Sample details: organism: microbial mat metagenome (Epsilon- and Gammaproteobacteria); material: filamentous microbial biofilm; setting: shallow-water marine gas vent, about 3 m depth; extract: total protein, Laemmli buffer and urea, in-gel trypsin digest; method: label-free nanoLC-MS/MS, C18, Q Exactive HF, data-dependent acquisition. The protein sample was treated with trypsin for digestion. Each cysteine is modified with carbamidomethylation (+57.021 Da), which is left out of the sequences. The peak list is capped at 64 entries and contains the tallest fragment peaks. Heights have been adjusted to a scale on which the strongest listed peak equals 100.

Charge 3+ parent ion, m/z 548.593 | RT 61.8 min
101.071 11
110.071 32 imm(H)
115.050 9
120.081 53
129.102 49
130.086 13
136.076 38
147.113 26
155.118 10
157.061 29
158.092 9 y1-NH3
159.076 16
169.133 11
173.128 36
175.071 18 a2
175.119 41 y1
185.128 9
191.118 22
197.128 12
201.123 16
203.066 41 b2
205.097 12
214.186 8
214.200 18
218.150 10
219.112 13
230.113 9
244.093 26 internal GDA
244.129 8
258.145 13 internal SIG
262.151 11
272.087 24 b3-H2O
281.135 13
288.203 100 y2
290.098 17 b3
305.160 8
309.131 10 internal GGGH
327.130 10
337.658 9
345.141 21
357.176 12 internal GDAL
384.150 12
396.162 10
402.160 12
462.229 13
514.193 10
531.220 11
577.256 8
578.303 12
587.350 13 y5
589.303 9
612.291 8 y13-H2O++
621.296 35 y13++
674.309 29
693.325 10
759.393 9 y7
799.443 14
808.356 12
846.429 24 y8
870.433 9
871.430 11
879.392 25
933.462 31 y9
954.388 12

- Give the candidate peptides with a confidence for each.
  1. SDSIGGGHSSGDALDIR 99%

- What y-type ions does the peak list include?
  y1, y2, y5, y7, y8, y9 and y13.

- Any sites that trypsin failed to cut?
  Missed cleavages: none.